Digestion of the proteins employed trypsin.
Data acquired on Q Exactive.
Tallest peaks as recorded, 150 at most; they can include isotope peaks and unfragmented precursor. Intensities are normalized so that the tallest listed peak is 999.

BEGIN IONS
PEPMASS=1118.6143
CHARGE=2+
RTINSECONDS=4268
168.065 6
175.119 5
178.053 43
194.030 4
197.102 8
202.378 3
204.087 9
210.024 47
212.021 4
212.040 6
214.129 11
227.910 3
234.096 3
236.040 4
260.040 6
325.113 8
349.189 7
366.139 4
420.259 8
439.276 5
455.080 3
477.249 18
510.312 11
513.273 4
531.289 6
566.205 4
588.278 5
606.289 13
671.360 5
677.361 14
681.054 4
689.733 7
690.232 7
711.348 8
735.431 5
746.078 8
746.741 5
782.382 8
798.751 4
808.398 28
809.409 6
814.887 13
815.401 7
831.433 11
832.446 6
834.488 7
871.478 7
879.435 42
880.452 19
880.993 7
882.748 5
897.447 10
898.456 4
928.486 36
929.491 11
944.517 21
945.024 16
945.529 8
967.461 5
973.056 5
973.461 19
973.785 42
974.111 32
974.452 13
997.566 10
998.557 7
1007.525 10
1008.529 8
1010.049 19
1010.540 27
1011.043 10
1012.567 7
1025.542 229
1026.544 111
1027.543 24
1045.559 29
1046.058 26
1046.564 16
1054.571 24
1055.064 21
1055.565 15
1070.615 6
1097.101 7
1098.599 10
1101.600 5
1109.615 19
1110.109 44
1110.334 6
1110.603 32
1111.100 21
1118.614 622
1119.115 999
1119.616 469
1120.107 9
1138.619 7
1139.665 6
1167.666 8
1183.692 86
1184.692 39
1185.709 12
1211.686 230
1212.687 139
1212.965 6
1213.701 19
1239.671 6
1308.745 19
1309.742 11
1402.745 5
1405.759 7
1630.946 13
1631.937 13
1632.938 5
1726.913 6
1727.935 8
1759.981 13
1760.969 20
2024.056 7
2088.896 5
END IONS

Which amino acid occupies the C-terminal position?
K (lysine).

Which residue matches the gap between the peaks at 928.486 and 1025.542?
Delta = 97.056; match: proline (P) (residue mass 97.053).

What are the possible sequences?
GRPKAPQVYTIPPPKEQMAK, 0.99

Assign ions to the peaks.
y3 at 349.189; y4 at 477.249; y5 at 606.289; y7 at 831.433; y8 at 928.486; y9 at 1025.542; y10 at 1138.619; y11 at 1239.671; y12 at 1402.745; y15 at 1726.913; b2 at 214.129; b4 at 439.276; b5 at 510.312; b7 at 735.431; b8 at 834.488; b9 at 997.566; b10 at 1098.599; b11 at 1211.686; b12 at 1308.745; b15 at 1630.946; b16 at 1759.981; b17 2+ at 944.517; b18 2+ at 1010.049; b19 2+ at 1045.559; y5-H2O at 588.278; y9-H2O at 1007.525; b2-NH3 at 197.102; b16-H2O 2+ at 871.478; a11 at 1183.692; p-H2O 2+ at 1109.615; p-NH3 2+ at 1110.109; p 2+ at 1118.614; PPPK internal at 420.259; PPPKEQ internal at 677.361; PPKEQM internal at 711.348; y8 13C at 929.491; b17 2+ 13C at 945.024; b17 2+ 13C2 at 945.529; y9-H2O 13C at 1008.529; y9 13C at 1026.544; y9 13C2 at 1027.543; b19 2+ 13C at 1046.058; b19 2+ 13C2 at 1046.564; p-NH3 2+ 13C at 1110.603; p-NH3 2+ 13C2 at 1111.100; p 2+ 13C at 1119.115; p 2+ 13C2 at 1119.616; a11 13C at 1184.692; b11 13C at 1212.687; b11 13C2 at 1213.701; b12 13C at 1309.742; b15 13C at 1631.937; b15 13C2 at 1632.938; b16 13C at 1760.969

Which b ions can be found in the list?
b2, b4, b5, b7, b8, b9, b10, b11, b12, b15, b16, b17, b18 and b19.

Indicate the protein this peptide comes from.
Ig gamma-1 chain C region, membrane-bound form (Ighg1, P01869, Mus musculus), residues 218 to 237 (not unique: other genes encoding it, 4).